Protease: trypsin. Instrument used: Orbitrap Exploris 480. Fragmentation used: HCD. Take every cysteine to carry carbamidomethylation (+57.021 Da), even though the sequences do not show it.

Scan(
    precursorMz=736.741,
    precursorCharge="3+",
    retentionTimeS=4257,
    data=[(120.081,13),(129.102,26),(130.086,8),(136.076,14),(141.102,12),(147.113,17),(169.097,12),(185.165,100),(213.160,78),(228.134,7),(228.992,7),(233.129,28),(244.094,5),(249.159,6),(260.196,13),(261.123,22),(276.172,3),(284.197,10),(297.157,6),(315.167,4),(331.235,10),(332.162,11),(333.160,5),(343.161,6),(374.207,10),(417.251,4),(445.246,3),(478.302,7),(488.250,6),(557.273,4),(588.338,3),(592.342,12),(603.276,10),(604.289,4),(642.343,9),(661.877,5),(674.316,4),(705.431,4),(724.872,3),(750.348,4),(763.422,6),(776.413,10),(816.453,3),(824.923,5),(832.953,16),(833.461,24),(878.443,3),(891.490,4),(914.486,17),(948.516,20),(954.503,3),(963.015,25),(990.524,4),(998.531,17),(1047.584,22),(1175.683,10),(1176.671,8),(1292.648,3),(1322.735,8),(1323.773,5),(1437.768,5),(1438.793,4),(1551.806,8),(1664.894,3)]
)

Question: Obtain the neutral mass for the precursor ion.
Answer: Neutral mass = 3 × (m/z − 1.00728) = 2207.201 Da.

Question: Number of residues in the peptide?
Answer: 19 residues in total.

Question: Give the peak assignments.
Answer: 147.113 = y1 +K | 260.196 = y2 +L | 331.235 = y3 +A | 478.302 = y4 +F | 592.342 = y5 +N | 705.431 = y6 +I | 417.251 = y7²⁺ +Q | 948.516 = y8 +D | 1047.584 = y9 +V | 1175.683 = y10 +K | 588.338 = y10²⁺ | 1322.735 = y11 +F | 661.877 = y11²⁺ | 1437.768 = y12 +D | 1551.806 = y13 +N | 776.413 = y13²⁺ | 1664.894 = y14 +L | 832.953 = y14²⁺ | 914.486 = y15²⁺ +Y | 963.015 = y16²⁺ +P | 642.343 = y16³⁺ | 998.531 = y17²⁺ +A | 213.160 = b2 +IV | 284.197 = b3 +A | 129.102 = y1-H2O | 130.086 = y1-NH3 | 816.453 = y7-NH3 | 954.503 = y16-NH3²⁺ | 185.165 = a2 | 141.102 = internal AP-CO | 169.097 = internal AP | 228.134 = internal LN | 233.129 = internal PY-CO | 244.094 = internal DQ | 261.123 = internal PY | 276.172 = internal FK | 332.162 = internal APY | 343.161 = internal LND | 374.207 = internal PYL | 445.246 = internal APYL | 488.250 = internal PYLN | 603.276 = internal PYLND | 750.348 = internal PYLNDF | 120.081 = imm(F) | 136.076 = imm(Y) | 833.461 = y14²⁺ isotope

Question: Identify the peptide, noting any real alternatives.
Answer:
1. IVAPYLNDFKVDQINFALK, probability 99%